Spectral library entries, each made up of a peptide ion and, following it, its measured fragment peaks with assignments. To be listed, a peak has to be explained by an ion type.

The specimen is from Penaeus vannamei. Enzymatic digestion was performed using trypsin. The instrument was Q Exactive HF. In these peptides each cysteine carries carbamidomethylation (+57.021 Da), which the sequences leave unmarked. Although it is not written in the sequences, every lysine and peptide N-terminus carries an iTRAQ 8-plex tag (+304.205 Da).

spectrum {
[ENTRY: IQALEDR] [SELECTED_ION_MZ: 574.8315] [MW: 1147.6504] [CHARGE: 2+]
|m/z|RelativeIntensity|label|
|---:|---:|---:|
|112.087|8|imm. R-NH3|
|158.093|12|y1-NH3|
|175.119|100|y1|
|273.117|9|y2-NH3|
|290.145|43|y2|
|390.296|10|a1|
|418.293|52|b1|
|546.354|18|b2|
|603.309|18|y5|
|617.388|19|b3|
|713.354|9|y6-H2O|
|714.342|15|y6-NH3|
|730.466|10|b4|
|731.365|33|y6|
|859.517|12|b5|
|974.534|10|b6|
}
Certainty: 0.99

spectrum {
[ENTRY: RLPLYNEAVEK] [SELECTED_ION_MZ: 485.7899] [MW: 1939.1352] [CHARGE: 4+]
|m/z|RelativeIntensity|label|
|---:|---:|---:|
|102.055|29|imm. E|
|136.075|47|imm. Y|
|392.768|21|b4++|
|451.315|82|y1|
|474.301|23|b5++|
|531.322|76|b6++|
|562.351|16|y2-H2O|
|580.359|44|y2|
|595.844|100|b7++|
|631.363|36|b8++|
}
Certainty: 0.99

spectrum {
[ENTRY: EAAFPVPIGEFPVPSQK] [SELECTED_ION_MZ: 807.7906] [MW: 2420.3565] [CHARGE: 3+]
|m/z|RelativeIntensity|label|
|---:|---:|---:|
|268.165|34|internal PIG|
|382.233|45|y4++|
|397.208|57|internal PIGE|
|434.255|35|b1|
|451.315|99|y1|
|576.327|42|b3|
|723.396|76|b4|
|763.461|100|y4|
|820.460|16|b5|
|919.517|95|b6|
|959.584|44|y6|
}
Certainty: 0.99